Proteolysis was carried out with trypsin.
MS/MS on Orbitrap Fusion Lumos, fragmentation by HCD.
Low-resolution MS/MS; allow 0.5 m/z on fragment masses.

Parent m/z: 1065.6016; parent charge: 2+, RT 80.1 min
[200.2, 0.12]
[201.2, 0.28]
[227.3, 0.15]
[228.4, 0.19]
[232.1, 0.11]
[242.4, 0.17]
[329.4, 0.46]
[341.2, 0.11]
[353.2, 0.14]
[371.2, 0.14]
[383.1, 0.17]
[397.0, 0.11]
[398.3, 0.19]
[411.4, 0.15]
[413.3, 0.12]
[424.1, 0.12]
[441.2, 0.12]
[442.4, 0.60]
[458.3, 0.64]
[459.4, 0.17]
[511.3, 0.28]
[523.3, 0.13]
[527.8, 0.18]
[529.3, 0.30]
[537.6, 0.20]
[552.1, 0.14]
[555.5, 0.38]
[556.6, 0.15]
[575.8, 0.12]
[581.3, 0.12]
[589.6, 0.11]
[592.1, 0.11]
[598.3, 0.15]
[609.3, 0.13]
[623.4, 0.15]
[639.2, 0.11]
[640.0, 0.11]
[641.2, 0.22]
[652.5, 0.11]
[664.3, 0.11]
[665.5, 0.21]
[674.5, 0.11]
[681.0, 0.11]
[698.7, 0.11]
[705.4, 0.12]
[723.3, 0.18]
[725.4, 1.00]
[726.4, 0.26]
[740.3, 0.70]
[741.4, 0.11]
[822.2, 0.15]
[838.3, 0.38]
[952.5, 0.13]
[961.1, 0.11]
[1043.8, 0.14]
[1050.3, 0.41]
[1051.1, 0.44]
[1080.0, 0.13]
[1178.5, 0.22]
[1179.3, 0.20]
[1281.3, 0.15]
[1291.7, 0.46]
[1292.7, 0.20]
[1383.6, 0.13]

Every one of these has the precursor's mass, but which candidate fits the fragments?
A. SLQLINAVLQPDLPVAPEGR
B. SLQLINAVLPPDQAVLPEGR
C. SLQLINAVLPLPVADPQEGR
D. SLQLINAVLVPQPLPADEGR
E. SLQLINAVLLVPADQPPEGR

A, namely SLQLINAVLQPDLPVAPEGR.

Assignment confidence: very high
Peaks accounted for: 232.1 -> y2, 458.3 -> y4, 529.3 -> y5, 725.4 -> y7, 838.3 -> y8, 1050.3 -> y10, 1178.5 -> y11, 1291.7 -> y12, 201.2 -> b2, 329.4 -> b3, 442.4 -> b4, 555.5 -> b5, 740.3 -> b7, 952.5 -> b9, 441.2 -> y4-NH3, 511.3 -> y5-H2O, 652.5 -> b6-NH3, 723.3 -> b7-NH3, 459.4 -> y4 iso1, 556.6 -> b5 iso1, 726.4 -> y7 iso1, 741.4 -> b7 iso1, 1179.3 -> y11 iso1